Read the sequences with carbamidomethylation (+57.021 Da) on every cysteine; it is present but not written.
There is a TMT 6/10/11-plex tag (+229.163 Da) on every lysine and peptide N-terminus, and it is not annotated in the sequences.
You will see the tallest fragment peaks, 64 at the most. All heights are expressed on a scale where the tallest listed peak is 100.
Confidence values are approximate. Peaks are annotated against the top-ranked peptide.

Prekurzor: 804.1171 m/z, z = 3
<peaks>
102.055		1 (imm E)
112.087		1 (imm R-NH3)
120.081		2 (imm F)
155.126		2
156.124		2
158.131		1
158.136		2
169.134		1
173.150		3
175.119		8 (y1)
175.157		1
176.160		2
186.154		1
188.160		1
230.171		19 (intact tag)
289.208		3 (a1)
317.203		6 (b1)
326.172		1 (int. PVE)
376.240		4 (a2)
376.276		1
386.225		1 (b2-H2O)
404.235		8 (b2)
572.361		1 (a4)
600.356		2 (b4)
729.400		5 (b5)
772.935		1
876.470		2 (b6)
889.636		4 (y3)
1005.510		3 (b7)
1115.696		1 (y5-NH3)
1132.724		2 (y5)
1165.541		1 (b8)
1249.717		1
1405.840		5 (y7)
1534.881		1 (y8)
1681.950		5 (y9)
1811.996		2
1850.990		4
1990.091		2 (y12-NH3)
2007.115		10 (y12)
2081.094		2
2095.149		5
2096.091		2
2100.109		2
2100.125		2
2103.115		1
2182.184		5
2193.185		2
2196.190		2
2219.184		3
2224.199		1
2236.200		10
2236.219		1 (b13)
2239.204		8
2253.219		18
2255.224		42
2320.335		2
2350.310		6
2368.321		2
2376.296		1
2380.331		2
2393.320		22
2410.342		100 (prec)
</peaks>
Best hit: SSPVEFECINEKKR, probability 99%
Calculated mass: 2409.3295 Da | Matched intensity: 55% | Bond coverage: 10 of 13 | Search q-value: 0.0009 | Protein match: Copine-3 (CPNE3, O75131) | Precursor neutral mass: 2409.329 Da | Residues whose order the peaks leave open: P3-V4, N10-E11

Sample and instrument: The sample originates from Homo sapiens. Sample details: strain: iPSC line with NKX2-1 GFP and SFTPC tdTomato reporters; material: iPSC-derived alveolar epithelial type 2 cells; genotype: doxycycline-inducible KRAS G12D in AAVS1; extract: whole proteome; tmt mix: doxycycline vs vehicle. Protease for the digest: trypsin. Measured on Q Exactive HF-X. The software merged each recognised isotope cluster into one peak at charge 1.